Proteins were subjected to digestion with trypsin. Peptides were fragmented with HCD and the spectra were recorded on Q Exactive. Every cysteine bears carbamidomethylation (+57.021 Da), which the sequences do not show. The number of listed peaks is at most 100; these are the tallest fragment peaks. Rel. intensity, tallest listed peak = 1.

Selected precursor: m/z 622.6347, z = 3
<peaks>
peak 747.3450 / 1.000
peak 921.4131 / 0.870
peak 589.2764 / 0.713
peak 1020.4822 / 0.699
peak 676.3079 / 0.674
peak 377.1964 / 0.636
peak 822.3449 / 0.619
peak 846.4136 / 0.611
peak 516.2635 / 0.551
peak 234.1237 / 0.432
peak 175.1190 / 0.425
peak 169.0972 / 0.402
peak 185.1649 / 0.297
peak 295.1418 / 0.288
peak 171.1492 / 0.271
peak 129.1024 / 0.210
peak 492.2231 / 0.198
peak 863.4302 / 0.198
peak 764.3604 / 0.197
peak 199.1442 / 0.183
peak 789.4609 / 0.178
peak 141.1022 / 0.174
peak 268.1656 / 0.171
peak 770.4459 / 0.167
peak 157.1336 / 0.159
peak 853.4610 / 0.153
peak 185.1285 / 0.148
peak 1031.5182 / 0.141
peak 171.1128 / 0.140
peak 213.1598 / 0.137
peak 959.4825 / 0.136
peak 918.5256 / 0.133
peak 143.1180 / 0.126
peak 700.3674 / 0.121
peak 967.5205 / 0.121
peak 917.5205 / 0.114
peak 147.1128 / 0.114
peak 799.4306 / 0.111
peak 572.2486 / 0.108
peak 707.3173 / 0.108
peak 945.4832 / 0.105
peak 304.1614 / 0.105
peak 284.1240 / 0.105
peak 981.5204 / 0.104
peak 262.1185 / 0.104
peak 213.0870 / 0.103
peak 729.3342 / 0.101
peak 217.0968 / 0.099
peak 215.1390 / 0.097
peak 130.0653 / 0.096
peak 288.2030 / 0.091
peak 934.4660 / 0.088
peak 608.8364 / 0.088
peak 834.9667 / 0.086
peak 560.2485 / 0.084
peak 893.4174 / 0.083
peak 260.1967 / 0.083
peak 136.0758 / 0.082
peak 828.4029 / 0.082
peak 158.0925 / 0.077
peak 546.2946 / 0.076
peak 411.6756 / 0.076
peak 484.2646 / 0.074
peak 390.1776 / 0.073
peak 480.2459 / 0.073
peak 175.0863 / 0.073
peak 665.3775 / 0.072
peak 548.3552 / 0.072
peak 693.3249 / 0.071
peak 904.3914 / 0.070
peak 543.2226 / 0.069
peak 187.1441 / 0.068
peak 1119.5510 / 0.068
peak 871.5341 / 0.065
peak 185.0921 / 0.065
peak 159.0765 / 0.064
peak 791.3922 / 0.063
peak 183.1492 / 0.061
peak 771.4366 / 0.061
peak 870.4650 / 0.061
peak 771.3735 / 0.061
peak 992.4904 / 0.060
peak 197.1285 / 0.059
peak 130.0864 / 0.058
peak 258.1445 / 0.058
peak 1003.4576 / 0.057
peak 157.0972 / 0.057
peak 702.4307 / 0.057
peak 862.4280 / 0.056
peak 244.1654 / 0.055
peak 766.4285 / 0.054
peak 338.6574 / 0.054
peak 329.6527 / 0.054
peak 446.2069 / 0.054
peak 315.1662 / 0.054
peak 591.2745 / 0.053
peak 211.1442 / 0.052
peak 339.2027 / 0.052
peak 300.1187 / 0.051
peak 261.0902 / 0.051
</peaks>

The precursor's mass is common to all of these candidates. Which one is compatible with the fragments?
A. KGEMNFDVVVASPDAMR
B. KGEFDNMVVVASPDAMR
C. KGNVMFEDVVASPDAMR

Answer: A

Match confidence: 99%
Fragment annotation: 175.1190 y1; 377.1964 y3; 492.2231 y4; 589.2764 y5; 295.1418 y5(2+); 676.3079 y6; 338.6574 y6(2+); 747.3450 y7; 846.4136 y8; 945.4832 y9; 315.1662 b3; 446.2069 b4; 560.2485 b5; 707.3173 b6; 822.3449 b7; 411.6756 b7(2+); 921.4131 b8; 1020.4822 b9; 1119.5510 b10; 158.0925 y1-NH3; 572.2486 y5-NH3; 329.6527 y6-H2O(2+); 729.3342 y7-H2O; 828.4029 y8-H2O; 169.0972 b2-NH3; 543.2226 b5-NH3; 904.3914 b8-NH3; 1003.4576 b9-NH3; 893.4174 a8; 992.4904 a9; 143.1180 int VA-CO; 157.0972 int SP-CO; 159.0765 int AS; 171.1128 int VA; 171.1492 int VV-CO; 185.0921 int SP; 199.1442 int VV; 213.0870 int PD; 234.1237 int NF-CO; 258.1445 int VAS; 261.0902 int EM; 262.1185 int NF; 284.1240 int PDA; 300.1187 int SPD
Further peaks fit a co-eluting peptide: VLPAVAM(+15.99)LEER/2 at m/z 622.34, with 213.1598 b2; 304.1614 y2; 693.3249 y5; 764.3604 y6; 863.4302 y7; 934.4660 y8; 1031.5182 y9